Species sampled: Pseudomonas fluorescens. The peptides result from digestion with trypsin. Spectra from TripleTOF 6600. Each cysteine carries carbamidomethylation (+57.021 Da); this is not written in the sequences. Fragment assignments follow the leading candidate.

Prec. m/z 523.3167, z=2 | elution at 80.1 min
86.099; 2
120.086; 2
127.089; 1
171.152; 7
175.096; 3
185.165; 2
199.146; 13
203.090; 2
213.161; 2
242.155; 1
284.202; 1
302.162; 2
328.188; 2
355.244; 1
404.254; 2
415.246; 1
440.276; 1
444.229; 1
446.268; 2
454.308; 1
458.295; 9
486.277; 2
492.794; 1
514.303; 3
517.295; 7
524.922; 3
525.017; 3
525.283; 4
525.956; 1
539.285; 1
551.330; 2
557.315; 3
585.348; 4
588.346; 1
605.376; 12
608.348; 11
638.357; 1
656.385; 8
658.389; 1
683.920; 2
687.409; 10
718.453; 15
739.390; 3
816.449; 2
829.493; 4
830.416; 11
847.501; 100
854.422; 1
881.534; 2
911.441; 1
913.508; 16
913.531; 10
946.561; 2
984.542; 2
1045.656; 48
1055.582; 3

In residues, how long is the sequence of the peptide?
Residues: 9.

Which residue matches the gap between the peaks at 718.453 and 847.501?
The gap is 129.048, which matches glutamate (E), residue mass 129.043.

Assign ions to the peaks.
mz,ion
458.295,y4
605.376,y5
718.453,y6
847.501,y7
946.561,y8
199.146,b2
328.188,b3
588.346,b5
829.493,y7-H2O
415.246,y7-H2O^2
881.534,b8-H2O
171.152,a2
514.303,precursor-H2O^2
86.099,immonium L/I

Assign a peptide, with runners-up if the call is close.
VVELFPTLK (very strong, 99%)